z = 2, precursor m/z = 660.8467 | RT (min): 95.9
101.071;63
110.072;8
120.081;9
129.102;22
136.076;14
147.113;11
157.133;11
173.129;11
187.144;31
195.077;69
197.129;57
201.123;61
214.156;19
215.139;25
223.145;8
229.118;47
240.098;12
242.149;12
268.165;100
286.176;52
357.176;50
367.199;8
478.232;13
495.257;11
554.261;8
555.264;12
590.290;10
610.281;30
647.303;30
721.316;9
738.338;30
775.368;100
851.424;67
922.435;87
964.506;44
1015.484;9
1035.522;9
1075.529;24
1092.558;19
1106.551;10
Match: ITALFGAGGDRDK
Probability: 99%
Chemical formula: C57H93N17O19
Monoisotopic mass: 1319.6834 Da
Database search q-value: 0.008
Protein: UDP-N-acetylmuramoyl-L-alanyl-D-glutamate--2,6-diaminopimelate ligase (murE, O26027)
Protein positions: 330-342
Measured neutral mass: 1319.679 Da
Residues the ladder does not order: I1-T2, G6-G8, G9-D12
Ion assignments: y1 147.113, y5 590.290, y8 775.368, y9 922.435, y10 1035.522, y11 1106.551, b2 215.139, b3 286.176, y1-H2O 129.102, b2-H2O 197.129, b3-H2O 268.165, a2 187.144, imm(F) 120.081

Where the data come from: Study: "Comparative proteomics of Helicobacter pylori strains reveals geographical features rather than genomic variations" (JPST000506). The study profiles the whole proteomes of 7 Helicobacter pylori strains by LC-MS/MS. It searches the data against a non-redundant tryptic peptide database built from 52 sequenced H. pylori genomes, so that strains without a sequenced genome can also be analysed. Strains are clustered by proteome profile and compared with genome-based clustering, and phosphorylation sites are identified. Sample conditions: organism: Helicobacter pylori. Proteins were cut into peptides with trypsin.